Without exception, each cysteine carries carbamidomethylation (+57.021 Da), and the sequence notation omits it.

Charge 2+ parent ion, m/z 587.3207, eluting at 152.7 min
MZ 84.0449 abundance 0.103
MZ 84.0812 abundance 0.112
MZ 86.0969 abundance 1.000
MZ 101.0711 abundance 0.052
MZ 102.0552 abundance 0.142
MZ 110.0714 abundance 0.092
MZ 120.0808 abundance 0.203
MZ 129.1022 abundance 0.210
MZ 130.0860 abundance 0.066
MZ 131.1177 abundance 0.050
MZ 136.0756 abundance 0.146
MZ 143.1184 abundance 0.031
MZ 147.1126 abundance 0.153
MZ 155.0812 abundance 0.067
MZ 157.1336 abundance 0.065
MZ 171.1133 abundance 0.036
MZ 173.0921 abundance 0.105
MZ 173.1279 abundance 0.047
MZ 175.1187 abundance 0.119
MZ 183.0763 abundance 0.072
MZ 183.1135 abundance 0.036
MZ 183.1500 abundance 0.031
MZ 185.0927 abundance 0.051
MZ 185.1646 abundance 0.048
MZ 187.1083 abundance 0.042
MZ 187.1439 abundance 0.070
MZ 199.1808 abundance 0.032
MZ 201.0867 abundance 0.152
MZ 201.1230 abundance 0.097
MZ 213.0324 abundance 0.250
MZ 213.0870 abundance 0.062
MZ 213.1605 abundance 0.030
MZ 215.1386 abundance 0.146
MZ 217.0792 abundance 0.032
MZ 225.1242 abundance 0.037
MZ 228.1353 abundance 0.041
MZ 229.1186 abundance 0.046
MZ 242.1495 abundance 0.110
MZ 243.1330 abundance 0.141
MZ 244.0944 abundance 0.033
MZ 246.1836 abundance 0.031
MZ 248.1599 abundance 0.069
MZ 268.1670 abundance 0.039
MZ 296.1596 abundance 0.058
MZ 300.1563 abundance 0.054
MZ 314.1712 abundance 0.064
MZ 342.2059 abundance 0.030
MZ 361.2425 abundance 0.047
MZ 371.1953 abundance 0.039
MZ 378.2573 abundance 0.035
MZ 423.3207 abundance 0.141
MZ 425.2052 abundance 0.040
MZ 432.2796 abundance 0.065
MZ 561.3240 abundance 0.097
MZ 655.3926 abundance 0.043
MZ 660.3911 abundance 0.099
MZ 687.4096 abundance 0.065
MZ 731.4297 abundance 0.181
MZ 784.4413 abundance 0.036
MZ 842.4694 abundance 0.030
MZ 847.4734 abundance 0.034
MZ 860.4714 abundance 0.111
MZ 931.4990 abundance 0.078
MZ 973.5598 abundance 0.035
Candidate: EALEAVEALTK
Estimated probability: 99%
Other possibilities: none
Modified residues: none; Formula: C51H88N12O19; Calculated mass: 1172.6289 Da; Bond coverage: 9 of 10; Species: Danio rerio
Marked peaks:
86.0969 → imm. L/I
129.1022 → y1-H2O
731.4297 → y7
147.1126 → y1
201.0867 → b2
215.1386 → internal-LT
102.0552 → a1
243.1330 → internal-LE
84.0812 → imm. K-NH3
860.4714 → y8
173.0921 → a2
84.0449 → imm. E-H2O
660.3911 → y6
201.1230 → internal-VE-CO
561.3240 → y5
183.0763 → b2-H2O
187.1439 → internal-LT-CO
248.1599 → y2
130.0860 → y1-NH3
432.2796 → y4
314.1712 → b3
296.1596 → b3-H2O
300.1563 → internal-EAV
361.2425 → y3
229.1186 → internal-VE
425.2052 → b4-H2O
225.1242 → internal-LE-H2O
171.1133 → internal-AV
973.5598 → y9
143.1184 → internal-AV-CO

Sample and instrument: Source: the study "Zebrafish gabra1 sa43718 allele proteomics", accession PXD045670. The sample material stems from Danio rerio. Proteomics of whole brain homogenates from zebrafish larvae carrying the gabra1 sa43718 nonsense allele compared with wildtype siblings. Pools of nine brains per genotype with two biological replicates were analysed to find proteins with abnormal expression after loss of gabra1 function. Sample details: material: whole brain homogenate. For digestion, trypsin was used. The experiment used Q Exactive as its mass spectrometer.